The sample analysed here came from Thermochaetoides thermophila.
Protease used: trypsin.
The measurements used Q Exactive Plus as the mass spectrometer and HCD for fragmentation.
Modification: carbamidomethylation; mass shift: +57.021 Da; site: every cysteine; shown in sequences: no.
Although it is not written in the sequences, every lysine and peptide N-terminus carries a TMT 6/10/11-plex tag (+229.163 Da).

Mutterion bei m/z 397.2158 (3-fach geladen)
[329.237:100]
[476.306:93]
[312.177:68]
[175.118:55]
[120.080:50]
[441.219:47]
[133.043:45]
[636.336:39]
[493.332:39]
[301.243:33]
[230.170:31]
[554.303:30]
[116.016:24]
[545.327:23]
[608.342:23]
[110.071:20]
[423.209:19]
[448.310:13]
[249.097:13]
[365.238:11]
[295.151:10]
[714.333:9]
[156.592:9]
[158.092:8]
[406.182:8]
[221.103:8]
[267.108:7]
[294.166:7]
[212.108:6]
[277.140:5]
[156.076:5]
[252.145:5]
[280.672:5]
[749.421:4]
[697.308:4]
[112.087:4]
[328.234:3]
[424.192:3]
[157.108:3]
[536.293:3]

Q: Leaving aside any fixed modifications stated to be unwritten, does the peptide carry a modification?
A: No modifications to list.

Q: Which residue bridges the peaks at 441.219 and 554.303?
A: The step is 113.084; leucine or isoleucine (L/I) has residue mass 113.084 and matches it.

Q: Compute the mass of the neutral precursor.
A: By the relation M = (m/z − 1.00728) × 3, M is 1188.626 Da.

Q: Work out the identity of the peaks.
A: 175.118: y1, 312.177: y2, 156.592: y2²⁺, 441.219: y3, 554.303: y4, 714.333: y5, 329.237: b1, 476.306: b2, 636.336: b3, 749.421: b4, 157.108: y1-H2O, 158.092: y1-NH3, 294.166: y2-H2O, 295.151: y2-NH3, 423.209: y3-H2O, 424.192: y3-NH3, 212.108: y3-H2O²⁺, 536.293: y4-H2O, 697.308: y5-NH3, 301.243: a1, 448.310: a2, 608.342: a3, 249.097: internal EH-H2O, 267.108: internal EH, 110.071: H immonium, 112.087: R-NH3 immonium, 120.080: F immonium, 133.043: C(cam) immonium, 230.170: intact tag

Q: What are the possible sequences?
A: VFCLEHR
Est. probability: 85%
Alternatives: VFCIEHR, probability 10%
Mass alone cannot separate the I and L versions.

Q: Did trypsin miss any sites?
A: None.

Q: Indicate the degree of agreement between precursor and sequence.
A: Calculated m/z: 397.2165; error: -1.7 ppm.

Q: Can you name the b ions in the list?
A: b1, b2, b3 and b4.